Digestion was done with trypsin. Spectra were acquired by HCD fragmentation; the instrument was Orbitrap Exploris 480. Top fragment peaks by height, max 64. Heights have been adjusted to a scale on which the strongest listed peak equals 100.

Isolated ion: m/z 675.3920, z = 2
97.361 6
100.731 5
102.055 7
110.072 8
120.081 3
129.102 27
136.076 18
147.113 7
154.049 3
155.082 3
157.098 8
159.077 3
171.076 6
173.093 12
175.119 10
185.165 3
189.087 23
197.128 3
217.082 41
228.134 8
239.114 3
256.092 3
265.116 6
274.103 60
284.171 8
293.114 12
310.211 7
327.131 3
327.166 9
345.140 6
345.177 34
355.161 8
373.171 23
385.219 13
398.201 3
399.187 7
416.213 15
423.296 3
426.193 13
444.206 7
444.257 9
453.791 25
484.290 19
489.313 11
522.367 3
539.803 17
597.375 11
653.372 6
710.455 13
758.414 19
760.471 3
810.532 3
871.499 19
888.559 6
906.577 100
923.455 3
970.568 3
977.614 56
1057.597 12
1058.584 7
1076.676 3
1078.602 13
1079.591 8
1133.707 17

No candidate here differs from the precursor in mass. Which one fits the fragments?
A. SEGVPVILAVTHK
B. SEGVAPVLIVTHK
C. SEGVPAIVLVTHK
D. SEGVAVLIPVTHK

Which one? B, SEGVAPVLIVTHK. Matches among the b and y ions: 11 for A, 16 for B, 12 for C and 14 for D.

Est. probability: 99%
Matched peaks: 102.055 is imm. E | 110.072 is imm. H | 129.102 is y(1)-H2O | 147.113 is y(1) | 157.098 is internal-GV | 189.087 is a(2) | 197.128 is internal-PV | 217.082 is b(2) | 228.134 is internal-GVA | 239.114 is internal-TH | 256.092 is b(3)-H2O | 274.103 is b(3) | 284.171 is y(2) | 310.211 is internal-PVL | 345.177 is a(4) | 355.161 is b(4)-H2O | 373.171 is b(4) | 385.219 is y(3) | 416.213 is a(5) | 423.296 is internal-PVLI | 426.193 is b(5)-H2O | 444.206 is b(5) | 453.791 is y(8)^2+ | 484.290 is y(4) | 489.313 is y(9)^2+ | 522.367 is internal-PVLIV | 597.375 is y(5) | 710.455 is y(6) | 888.559 is y(8)-H2O | 906.577 is y(8) | 977.614 is y(9) | 1076.676 is y(10) | 1133.707 is y(11)